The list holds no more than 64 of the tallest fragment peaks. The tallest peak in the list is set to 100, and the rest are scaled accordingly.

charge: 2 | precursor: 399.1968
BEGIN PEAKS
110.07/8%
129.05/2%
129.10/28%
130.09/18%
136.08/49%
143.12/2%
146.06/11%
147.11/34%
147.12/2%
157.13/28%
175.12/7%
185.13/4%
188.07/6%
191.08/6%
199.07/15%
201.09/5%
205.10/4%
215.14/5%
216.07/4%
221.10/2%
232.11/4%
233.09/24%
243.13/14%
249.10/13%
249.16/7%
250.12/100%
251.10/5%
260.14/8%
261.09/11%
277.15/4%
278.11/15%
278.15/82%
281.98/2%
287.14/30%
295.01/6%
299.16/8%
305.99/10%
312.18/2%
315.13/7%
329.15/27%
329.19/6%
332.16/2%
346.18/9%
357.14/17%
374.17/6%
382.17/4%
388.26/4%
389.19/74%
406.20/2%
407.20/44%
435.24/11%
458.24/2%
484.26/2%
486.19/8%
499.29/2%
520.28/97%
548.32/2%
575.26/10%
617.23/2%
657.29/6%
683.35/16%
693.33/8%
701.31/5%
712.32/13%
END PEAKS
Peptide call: NYIEMK
ID confidence: possible
Next best: NYLEMK, possible
Mass alone cannot separate the I and L versions.
Marked peaks (best match):
ion	m/z
y(1)	147.11
y(2)	278.15
y(3)	407.20
y(4)	520.28
y(5)	683.35
b(2)	278.11
y(1)-H2O	129.10
y(1)-NH3	130.09
y(2)-H2O	260.14
y(3)-H2O	389.19
b(2)-NH3	261.09
b(3)-NH3	374.17
a(2)	250.12
internal IE-CO	215.14
internal IE	243.13
internal YI-CO	249.16
internal YI	277.15
internal YIE	406.20
imm. Y	136.08

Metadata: The sample comes from Homo sapiens. Digestion enzyme: trypsin. Peptides were fragmented with HCD.